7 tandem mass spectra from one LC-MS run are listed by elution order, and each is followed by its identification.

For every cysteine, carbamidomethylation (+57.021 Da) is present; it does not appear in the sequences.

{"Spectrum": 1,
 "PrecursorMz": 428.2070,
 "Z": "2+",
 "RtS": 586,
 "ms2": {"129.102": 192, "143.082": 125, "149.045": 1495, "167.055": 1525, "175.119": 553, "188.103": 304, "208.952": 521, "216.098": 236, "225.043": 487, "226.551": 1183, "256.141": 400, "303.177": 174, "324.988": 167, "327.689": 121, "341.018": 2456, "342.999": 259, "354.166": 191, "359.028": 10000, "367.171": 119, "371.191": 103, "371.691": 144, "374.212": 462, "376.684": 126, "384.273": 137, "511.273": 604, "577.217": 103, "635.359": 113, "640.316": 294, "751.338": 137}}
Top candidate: NTEHAQR (confidence 90%)
Measured neutral mass: 854.399 Da
Assignments: 175.119 [y1] | 188.103 [a2] | 216.098 [b2] | 256.141 [y4++] | 303.177 [y2] | 371.191 [y6++] | 374.212 [y3] | 511.273 [y4] | 640.316 [y5]

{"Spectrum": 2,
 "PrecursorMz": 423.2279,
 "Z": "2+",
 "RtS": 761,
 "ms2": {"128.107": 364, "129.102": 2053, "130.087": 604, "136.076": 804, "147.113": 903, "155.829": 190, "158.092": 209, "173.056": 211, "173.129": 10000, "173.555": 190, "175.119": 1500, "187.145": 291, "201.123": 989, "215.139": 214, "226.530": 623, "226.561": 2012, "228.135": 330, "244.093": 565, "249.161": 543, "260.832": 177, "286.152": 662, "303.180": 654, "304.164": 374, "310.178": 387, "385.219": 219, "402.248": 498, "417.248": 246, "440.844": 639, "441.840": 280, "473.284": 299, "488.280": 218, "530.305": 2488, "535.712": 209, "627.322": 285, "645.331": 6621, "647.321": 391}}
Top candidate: TVDGAVGAR (confidence 99%)
Measured neutral mass: 844.441 Da
Assignments: 158.092 [y1-NH3] | 173.056 [internal DG] | 173.129 [a2] | 175.119 [y1] | 201.123 [b2] | 228.135 [internal GAV] | 244.093 [internal DGA] | 286.152 [y3-NH3] | 303.180 [y3] | 385.219 [y4-NH3] | 402.248 [y4] | 473.284 [y5] | 530.305 [y6] | 627.322 [y7-H2O] | 645.331 [y7]

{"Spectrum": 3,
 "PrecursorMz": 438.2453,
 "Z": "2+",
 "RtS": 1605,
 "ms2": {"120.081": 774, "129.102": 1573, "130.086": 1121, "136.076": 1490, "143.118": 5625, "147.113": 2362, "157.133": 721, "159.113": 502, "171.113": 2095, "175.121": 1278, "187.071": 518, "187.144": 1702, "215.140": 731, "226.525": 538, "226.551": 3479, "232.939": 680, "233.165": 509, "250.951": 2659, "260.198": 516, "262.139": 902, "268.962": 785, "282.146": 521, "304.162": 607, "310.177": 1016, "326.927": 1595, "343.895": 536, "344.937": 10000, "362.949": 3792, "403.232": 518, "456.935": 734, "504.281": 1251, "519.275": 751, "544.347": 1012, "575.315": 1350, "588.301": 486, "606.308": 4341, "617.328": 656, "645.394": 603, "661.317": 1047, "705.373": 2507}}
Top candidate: GLVSGSLDK (confidence 99%)
Measured neutral mass: 874.476 Da
Assignments: 129.102 [y1-H2O] | 130.086 [y1-NH3] | 143.118 [a2] | 147.113 [y1] | 171.113 [b2] | 262.139 [y2] | 519.275 [y5] | 588.301 [y6-H2O] | 606.308 [y6] | 705.373 [y7]

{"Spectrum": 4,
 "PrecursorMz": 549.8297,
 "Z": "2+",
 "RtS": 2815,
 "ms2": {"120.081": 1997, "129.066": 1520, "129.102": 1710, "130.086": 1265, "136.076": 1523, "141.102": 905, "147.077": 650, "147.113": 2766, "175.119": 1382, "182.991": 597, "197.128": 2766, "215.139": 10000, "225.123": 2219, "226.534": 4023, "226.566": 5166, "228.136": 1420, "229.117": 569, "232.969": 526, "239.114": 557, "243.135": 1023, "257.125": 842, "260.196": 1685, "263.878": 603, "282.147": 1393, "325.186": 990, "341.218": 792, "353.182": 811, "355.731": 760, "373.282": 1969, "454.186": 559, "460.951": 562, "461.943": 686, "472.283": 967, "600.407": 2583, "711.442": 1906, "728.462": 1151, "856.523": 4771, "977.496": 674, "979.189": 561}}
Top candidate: EIGAQGAVLLK (confidence 99%)
Measured neutral mass: 1097.645 Da
Assignments: 129.066 [internal GA] | 129.102 [y1-H2O] | 130.086 [y1-NH3] | 147.113 [y1] | 215.139 [a2] | 225.123 [b2-H2O] | 228.136 [internal GAV] | 243.135 [b2] | 257.125 [internal GAQ] | 260.196 [y2] | 282.147 [b3-H2O] | 341.218 [internal GAVL] | 353.182 [b4-H2O] | 373.282 [y3] | 600.407 [y6] | 711.442 [y7-NH3] | 728.462 [y7] | 856.523 [y9]

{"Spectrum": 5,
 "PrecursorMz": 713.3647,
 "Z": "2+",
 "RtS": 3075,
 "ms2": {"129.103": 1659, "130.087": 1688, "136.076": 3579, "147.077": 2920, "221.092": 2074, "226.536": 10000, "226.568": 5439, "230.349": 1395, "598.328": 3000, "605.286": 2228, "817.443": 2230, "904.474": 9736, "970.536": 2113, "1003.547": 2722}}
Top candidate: YGTTVSESALEIR (confidence 90%)
Measured neutral mass: 1424.715 Da
Assignments: 136.076 [imm. Y] | 221.092 [b2] | 817.443 [y7] | 904.474 [y8] | 1003.547 [y9]

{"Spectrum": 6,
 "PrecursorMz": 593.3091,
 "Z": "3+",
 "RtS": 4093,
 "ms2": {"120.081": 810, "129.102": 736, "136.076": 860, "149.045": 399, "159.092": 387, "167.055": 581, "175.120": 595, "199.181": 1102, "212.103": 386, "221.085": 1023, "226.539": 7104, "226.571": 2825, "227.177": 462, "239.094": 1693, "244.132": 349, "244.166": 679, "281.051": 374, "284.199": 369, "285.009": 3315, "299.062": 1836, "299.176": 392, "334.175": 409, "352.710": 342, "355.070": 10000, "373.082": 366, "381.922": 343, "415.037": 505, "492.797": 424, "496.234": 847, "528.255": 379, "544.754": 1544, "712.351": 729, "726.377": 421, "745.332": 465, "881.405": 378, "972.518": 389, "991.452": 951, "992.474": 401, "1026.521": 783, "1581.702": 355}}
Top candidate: LLGAPNWWNTHAIER (confidence 90%)
Measured neutral mass: 1776.905 Da
Assignments: 159.092 [imm. W] | 175.120 [y1] | 199.181 [a2] | 227.177 [b2] | 284.199 [b3] | 712.351 [y11++] | 1026.521 [y8]

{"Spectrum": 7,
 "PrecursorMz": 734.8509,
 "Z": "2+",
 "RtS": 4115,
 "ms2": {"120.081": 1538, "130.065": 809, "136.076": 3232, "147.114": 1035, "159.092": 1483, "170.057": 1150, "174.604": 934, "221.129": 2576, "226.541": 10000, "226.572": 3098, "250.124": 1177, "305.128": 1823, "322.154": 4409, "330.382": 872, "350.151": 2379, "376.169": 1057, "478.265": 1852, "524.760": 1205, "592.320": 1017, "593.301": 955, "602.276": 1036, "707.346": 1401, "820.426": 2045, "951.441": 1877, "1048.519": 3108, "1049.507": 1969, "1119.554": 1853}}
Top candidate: WYAPMIDNPAYK (confidence 99%)
Measured neutral mass: 1467.687 Da
Assignments: 136.076 [imm. Y] | 147.114 [y1] | 159.092 [imm. W] | 322.154 [a2] | 350.151 [b2] | 478.265 [y4] | 524.760 [y9++] | 592.320 [y5] | 707.346 [y6] | 820.426 [y7] | 1048.519 [y9] | 1119.554 [y10]

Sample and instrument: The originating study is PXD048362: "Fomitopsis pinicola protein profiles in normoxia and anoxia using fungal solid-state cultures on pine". The sample comes from Fomitopsis pinicola. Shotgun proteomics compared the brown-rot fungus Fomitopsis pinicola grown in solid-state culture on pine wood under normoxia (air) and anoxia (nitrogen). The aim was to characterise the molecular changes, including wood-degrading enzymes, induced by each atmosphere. Proteins run briefly into SDS-PAGE, excised as a single band, trypsin digested; peptides analysed by LC-MS/MS on an Orbitrap (Q-Exactive HF / Exploris 480). The proteins underwent trypsin digestion. Measured on Orbitrap Exploris 480.